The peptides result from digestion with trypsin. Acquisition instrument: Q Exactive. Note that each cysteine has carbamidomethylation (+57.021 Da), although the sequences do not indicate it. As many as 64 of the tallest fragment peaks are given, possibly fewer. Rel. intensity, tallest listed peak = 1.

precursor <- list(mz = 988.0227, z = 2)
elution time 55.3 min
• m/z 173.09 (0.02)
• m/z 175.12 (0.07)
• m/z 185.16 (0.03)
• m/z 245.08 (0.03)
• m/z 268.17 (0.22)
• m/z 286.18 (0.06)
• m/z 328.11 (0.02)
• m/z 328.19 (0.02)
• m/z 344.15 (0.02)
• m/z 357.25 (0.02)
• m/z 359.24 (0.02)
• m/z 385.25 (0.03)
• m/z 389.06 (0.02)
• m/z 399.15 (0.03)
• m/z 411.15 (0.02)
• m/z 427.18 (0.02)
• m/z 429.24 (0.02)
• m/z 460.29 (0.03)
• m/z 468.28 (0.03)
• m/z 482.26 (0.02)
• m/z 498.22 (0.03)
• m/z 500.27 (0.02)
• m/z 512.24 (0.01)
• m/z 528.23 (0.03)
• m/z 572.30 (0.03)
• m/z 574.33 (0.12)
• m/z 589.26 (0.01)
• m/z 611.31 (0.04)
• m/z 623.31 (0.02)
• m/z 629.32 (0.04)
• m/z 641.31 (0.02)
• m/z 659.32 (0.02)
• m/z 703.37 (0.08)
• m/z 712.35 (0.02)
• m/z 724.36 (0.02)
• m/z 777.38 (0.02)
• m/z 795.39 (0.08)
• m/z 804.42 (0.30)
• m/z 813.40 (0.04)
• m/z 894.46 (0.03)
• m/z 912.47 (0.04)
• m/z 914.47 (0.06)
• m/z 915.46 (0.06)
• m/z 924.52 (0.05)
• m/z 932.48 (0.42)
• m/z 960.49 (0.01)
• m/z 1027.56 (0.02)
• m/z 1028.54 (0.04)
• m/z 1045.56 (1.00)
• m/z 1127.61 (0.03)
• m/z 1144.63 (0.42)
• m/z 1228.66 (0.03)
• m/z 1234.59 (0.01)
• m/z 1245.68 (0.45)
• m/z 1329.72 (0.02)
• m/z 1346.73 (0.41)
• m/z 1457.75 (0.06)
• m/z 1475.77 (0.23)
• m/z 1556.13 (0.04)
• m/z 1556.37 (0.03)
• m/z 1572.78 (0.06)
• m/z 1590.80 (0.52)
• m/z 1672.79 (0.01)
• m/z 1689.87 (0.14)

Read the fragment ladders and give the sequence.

The uncharged mass of the precursor at m/z 988.0227 (2+) is 1974.031 Da.

Series: y; read from: C-terminus; start: water plus a proton (19.018):
y1 175.12: +156.10 = R
y3 359.24: +184.12 = a gap that may be A + L/I (this step gives no order)
y4 460.29: +101.05 = T
y5 574.33: +114.04 = N
y6 703.37: +129.04 = E
y7 804.42: +101.05 = T
y8 932.48: +128.06 = Q
y9 1045.56: +113.08 = L/I
y10 1144.63: +99.07 = V
y11 1245.68: +101.05 = T
y12 1346.73: +101.05 = T
y13 1475.77: +129.04 = E
y14 1590.80: +115.03 = D
y15 1689.87: +99.07 = V
From: last y ion; to: whole peptide (MH+); difference: 285.17 = residues left unassigned

Take a proton (1.007) as the start and read the b series from the N-terminus:
b2 173.09: +172.08 = a gap that may be A + T (this step gives no order)
b3 286.18: +113.09 = L/I
b4 385.25: +99.07 = V
b5 500.27: +115.02 = D
b6 629.32: +129.05 = E

These singly charged ions give only part of the sequence: (172.08 Da)LVDETTVLQTENT(184.12 Da)R. Each L may be isoleucine.

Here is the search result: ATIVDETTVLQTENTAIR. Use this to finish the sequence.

Gap 172.08 -> AT (172.085)
Gap 184.12 -> AI (184.121)
The whole peptide comes to 1974.027 Da, against 1974.031 measured.

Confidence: 99%
Annotation:
- 175.12: y1
- 359.24: y3
- 460.29: y4
- 574.33: y5
- 703.37: y6
- 804.42: y7
- 932.48: y8
- 1045.56: y9
- 1144.63: y10
- 1245.68: y11
- 1346.73: y12
- 1475.77: y13
- 1590.80: y14
- 1689.87: y15
- 173.09: b2
- 286.18: b3
- 385.25: b4
- 500.27: b5
- 629.32: b6
- 914.47: y8-H2O
- 1027.56: y9-H2O
- 1028.54: y9-NH3
- 1127.61: y10-NH3
- 1228.66: y11-NH3
- 1457.75: y13-H2O
- 1572.78: y14-H2O
- 268.17: b3-H2O
- 482.26: b5-H2O
- 611.31: b6-H2O
- 712.35: b7-H2O
- 813.40: b8-H2O
- 912.47: b9-H2O
- 357.25: a4
- 245.08: int. DE
- 328.19: int. IVD
- 344.15: int. VDE
- 429.24: int. TIVD